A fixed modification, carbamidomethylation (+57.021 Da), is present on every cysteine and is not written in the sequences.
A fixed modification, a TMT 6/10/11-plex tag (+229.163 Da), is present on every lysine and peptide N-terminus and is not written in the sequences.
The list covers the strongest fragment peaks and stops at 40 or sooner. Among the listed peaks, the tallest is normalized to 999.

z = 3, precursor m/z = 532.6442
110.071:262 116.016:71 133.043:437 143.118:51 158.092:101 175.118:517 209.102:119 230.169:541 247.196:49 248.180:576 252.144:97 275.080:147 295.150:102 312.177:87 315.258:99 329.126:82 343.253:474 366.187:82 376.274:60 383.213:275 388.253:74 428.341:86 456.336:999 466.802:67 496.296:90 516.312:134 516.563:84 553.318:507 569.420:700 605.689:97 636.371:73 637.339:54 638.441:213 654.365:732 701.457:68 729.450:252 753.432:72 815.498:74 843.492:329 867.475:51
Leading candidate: LIICNVTGIAHR
Certainty: 99%
Chemical formula: C67[13C]4H123N20[15N]O18S
Intensity explained: 81%
Backbone bonds with an ion: 11 of 11
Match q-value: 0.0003
Observed mass: 1594.911 Da
Assignments: y1 +R (175.12), y2 +H (312.18), y3 +A (383.21), y4 +I (496.30), y5 +G (553.32), y6 +T (654.37), y7 +V (753.43), y8 +N (867.48), b1 +L (343.25), b2 +I (456.34), b3 +I (569.42), b4 +C (729.45), b5 +N (843.49), y1-NH3 (158.09), y2-NH3 (295.15), y3-NH3 (366.19), y6-NH3 (637.34), a1 (315.26), a2 (428.34), a4 (701.46), a5 (815.50), internal AH (209.10), internal CN (275.08), Imm-H (110.07), Imm-C(cam) (133.04), tag ion (230.17)

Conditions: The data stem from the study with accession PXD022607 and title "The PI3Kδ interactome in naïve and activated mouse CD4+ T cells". The sample was prepared from Mus musculus. Affinity purification of biotin-tagged PI3K p110δ from primary mouse CD4+ T cells, compared with control purifications from BirA-only mice, identifies the p110δ interactome. Purifications from unstimulated and TCR-stimulated cells were compared, and the interactome of naïve CD4+ T cells was compared with that of IL-2-expanded T cell blasts. Three independent experiments were TMT10plex-labelled and pooled. Experimental condition: material: CD4+ T cell blasts; extract: streptavidin affinity purification; mixed: p110δ-AviTag vs control pull-down, unstimulated vs TCR-stimulated. The protease used was trypsin. For these measurements the instrument was Q Exactive Plus and fragmentation was done by HCD.